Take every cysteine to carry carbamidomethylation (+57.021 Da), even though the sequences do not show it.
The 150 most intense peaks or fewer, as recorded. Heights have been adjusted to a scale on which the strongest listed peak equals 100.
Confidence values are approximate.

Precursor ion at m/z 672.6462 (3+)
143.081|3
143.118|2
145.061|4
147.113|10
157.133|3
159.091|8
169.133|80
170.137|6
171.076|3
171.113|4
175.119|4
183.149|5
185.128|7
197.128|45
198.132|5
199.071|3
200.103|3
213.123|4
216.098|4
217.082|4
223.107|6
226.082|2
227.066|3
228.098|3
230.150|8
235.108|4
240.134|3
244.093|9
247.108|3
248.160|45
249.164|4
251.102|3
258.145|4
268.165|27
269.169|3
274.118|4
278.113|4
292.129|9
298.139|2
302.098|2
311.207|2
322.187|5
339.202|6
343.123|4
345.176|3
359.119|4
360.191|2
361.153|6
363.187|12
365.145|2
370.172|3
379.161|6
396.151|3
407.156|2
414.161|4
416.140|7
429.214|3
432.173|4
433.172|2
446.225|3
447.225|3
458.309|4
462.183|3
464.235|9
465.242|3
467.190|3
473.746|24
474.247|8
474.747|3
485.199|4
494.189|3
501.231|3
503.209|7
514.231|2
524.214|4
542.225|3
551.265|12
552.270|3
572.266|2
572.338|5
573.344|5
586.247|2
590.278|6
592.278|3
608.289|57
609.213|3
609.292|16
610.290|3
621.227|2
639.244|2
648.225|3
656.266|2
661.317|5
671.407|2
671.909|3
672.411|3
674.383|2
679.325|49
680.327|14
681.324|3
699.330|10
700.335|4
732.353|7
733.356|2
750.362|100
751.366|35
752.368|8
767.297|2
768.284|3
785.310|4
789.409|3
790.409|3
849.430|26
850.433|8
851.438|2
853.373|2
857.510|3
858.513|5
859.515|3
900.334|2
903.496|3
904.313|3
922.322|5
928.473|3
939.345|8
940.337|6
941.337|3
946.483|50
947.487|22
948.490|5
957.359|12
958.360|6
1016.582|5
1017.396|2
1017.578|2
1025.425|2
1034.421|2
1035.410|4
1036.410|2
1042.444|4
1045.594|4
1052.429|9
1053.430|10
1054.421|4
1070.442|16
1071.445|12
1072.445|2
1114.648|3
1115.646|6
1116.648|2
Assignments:
143.081: int AA
143.118: int GL-CO
145.061: b2
147.113: y1
169.133: int PV-CO
170.137: int PV-CO iso1
171.113: int GL
197.128: int PV
198.132: int PV iso1
199.071: int TD-H2O
200.103: int AAG
216.098: int AGS
217.082: int TD
223.107: int SY-CO
226.082: int NE-H2O
230.150: y2-H2O
235.108: int FS
244.093: int NE
248.160: y2
249.164: y2 iso1
251.102: int SY
268.165: int GLP
269.169: int GLP iso1
274.118: b3-H2O
278.113: int YN
292.129: b3
302.098: int EDG
339.202: int PVAA
345.176: y3-H2O
359.119: int NED
361.153: b4-H2O
363.187: y3
365.145: int SYN
379.161: b4
407.156: int YNE
416.140: int NEDG
446.225: y4-H2O
464.235: y4
465.242: y4 iso1
473.746: y10 2+
474.247: y10 2+ iso1
474.747: y10 2+ iso2
494.189: int SYNE
514.231: a5
524.214: b5-H2O
542.225: b5
551.265: y5
552.270: y5 iso1
590.278: y6-H2O
608.289: y6
609.292: y6 iso1
610.290: y6 iso2
639.244: b6-NH3
656.266: b6
661.317: y7-H2O
679.325: y7
680.327: y7 iso1
681.324: y7 iso2
732.353: y8-H2O
733.356: y8-H2O iso1
750.362: y8
751.366: y8 iso1
752.368: y8 iso2
767.297: b7-H2O
768.284: b7-NH3
785.310: b7
849.430: y9
850.433: y9 iso1
851.438: y9 iso2
900.334: b8
928.473: y10-H2O
939.345: b9-H2O
940.337: b9-NH3
941.337: b9-NH3 iso1
946.483: y10
947.487: y10 iso1
948.490: y10 iso2
957.359: b9
958.360: b9 iso1
1042.444: a10
1052.429: b10-H2O
1053.430: b10-H2O iso1
1070.442: b10
1071.445: b10 iso1
1072.445: b10 iso2
Putative IDs: {"SGFSYNEDGLPVAAGSTDTK": "99%"}
Modifications: none | Formula: C86H130N22O34 | Theoretical neutral mass: 2014.9120 Da | Precursor error: +2.4 ppm | Intensity explained: 81% | Cleavages seen: 18 of 19 | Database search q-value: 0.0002 | From protein: ABC transporter, solute-binding protein (msmE, C7G6G6) | Position in protein: 391-410 | Taxon: Roseburia intestinalis | Neutral mass: 2014.917 Da | Residues whose order the peaks leave open: S1-G2

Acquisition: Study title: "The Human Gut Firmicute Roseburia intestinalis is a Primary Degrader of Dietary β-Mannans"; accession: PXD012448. This one is from Roseburia intestinalis L1-82. Recorded for this sample: strain: L1-82; genome: PRJNA30005; medium: YCFA with 0.5% acetylated galactoglucomannan; time: mid-exponential phase. Protein cleavage by trypsin. Instrument used: Q Exactive. Fragmentation used: HCD.